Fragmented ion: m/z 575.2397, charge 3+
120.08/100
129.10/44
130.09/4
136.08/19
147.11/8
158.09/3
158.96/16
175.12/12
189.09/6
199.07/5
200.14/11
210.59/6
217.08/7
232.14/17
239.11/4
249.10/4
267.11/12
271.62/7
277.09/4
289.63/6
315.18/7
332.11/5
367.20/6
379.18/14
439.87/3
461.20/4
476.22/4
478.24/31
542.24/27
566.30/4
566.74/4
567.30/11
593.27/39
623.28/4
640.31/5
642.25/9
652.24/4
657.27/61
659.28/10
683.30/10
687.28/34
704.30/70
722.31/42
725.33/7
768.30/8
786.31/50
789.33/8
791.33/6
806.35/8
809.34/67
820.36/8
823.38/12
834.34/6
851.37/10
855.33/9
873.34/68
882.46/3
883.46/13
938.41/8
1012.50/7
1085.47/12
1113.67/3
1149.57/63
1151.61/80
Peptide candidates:
* AKEM[Oxidation]NNFSEDYM[Oxidation]GR - firm, 99%
Error: -0.3 ppm
Cleavages seen: 10 of 13
From protein: Putative electron-transfer flavoprotein /FAD-dependent / fixCX-like protein (fixC, A0A2K5AT32)
Taxon: Candidatus Nitrosocaldus
Neutral mass: 1722.697 Da
Order not fixed by the main ion series: A1-K2, E3-M4
Peak assignments:
* 175.12 = y1+
* 232.14 = y2+
* 379.18 = y3+
* 542.24 = y4+
* 271.62 = y4++
* 657.27 = y5+
* 786.31 = y6+
* 873.34 = y7+
* 200.14 = b2+
* 476.22 = b4+
* 704.30 = b6+
* 851.37 = b7+
* 938.41 = b8+
* 158.09 = y1-NH3+
* 315.18 = y3-CH4SO+
* 478.24 = y4-CH4SO+
* 593.27 = y5-CH4SO+
* 722.31 = y6-CH4SO+
* 768.30 = y6-H2O+
* 809.34 = y7-CH4SO+
* 855.33 = y7-H2O+
* 640.31 = b6-CH4SO+
* 687.28 = b6-NH3+
* 834.34 = b7-NH3+
* 461.20 = b8-NH3++
* 823.38 = a7+
* 189.09 = SE-CO internal
* 199.07 = SE-H2O internal
* 217.08 = SE internal
* 277.09 = EM[Oxidation] internal
* 332.11 = SED internal
* 120.08 = imm(F)
* 136.08 = imm(Y)

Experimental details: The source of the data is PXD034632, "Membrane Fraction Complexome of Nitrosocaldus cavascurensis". Material from Candidatus Nitrosocaldus cavascurensis was analysed. The sample: material: cell membrane fraction; medium: freshwater medium with 1 mM ammonium chloride and 1 mM pyruvate; setting: bioreactor batch culture at 68 °C, pH 7.0; extract: n-dodecyl-beta-D-maltoside solubilized membrane proteins, blue-native PAGE gel bands. Digestion was done with trypsin. The mass spectrometer used for acquisition was Q Exactive HF. Processing: isotope clusters collapsed and converted to charge 1; other peaks left as measured.